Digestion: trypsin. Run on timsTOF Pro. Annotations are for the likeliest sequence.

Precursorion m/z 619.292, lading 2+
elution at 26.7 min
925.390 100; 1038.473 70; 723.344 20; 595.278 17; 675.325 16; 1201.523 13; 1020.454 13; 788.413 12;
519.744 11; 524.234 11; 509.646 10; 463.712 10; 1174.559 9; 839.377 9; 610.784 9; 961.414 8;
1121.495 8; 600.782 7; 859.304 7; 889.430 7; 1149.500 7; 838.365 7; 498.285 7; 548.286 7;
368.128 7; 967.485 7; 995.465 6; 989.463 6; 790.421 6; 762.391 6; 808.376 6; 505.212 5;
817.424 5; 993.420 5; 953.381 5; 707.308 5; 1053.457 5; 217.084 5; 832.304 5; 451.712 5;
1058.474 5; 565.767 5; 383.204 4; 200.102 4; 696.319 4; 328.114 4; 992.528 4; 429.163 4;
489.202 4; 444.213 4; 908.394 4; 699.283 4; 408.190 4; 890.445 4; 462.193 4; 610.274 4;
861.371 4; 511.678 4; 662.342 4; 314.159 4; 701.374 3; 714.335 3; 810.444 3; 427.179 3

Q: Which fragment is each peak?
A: b(2) at 200.102, internal-QADF at 462.193, y(9)^2 at 519.744, y(4) at 524.234, y(5) at 595.278, p-18^2 at 610.274, p-17^2 at 610.784, b(7)-18 at 696.319, b(7) at 714.335, y(6) at 723.344, y(7) at 838.365, y(8) at 925.390, y(9)-18 at 1020.454, y(9) at 1038.473, y(10)-17 at 1149.500

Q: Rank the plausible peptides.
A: {"AQISDQADFSR": 0.99}

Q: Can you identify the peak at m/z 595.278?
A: The ion at m/z 595.278 is y(5), corresponding to the last 5 residues (ADFSR), charge 1+.

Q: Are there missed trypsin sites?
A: Missed cleavages: none.

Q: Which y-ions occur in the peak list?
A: y4, y5, y6, y7, y8 and y9.

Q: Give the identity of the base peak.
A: The annotation at m/z 925.390 is y(8), which stands for the last 8 residues (SDQADFSR), charge 1+.